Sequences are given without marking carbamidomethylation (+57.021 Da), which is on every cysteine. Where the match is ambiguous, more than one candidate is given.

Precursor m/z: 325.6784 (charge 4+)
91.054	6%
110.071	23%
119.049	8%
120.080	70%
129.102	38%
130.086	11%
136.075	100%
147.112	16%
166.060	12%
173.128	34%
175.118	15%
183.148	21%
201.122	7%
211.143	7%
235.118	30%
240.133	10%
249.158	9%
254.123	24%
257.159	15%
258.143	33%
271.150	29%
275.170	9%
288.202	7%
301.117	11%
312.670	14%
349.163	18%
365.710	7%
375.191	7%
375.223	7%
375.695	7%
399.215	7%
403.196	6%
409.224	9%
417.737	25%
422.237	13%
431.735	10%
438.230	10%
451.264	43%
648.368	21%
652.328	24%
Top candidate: NRFPHPIYQK
Estimated probability: 0.99
Mods: none
Formula: C61H90N18O14
Calculated mass: 1298.6884 Da
Matched intensity: 64%
Cleavages seen: 6 of 9
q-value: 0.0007
Specificity: one end was not made by the enzyme
Explained peaks:
- 110.071: imm(H)
- 120.080: imm(F)
- 129.102: y1-H2O
- 130.086: y1-NH3
- 136.075: imm(Y)
- 147.112: y1
- 183.148: int. PI-CO
- 211.143: int. PI
- 235.118: int. PH
- 254.123: b2-NH3
- 257.159: y2-H2O
- 258.143: y8^4
- 271.150: b2
- 275.170: y2
- 375.191: b6^2
- 431.735: b7^2
- 438.230: y3
- 648.368: y5
- 652.328: b5

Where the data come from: Sample details: organism: Synechococcus; treatment: cyanophage infection. Protease for the digest: trypsin. These are HCD spectra acquired on Q Exactive.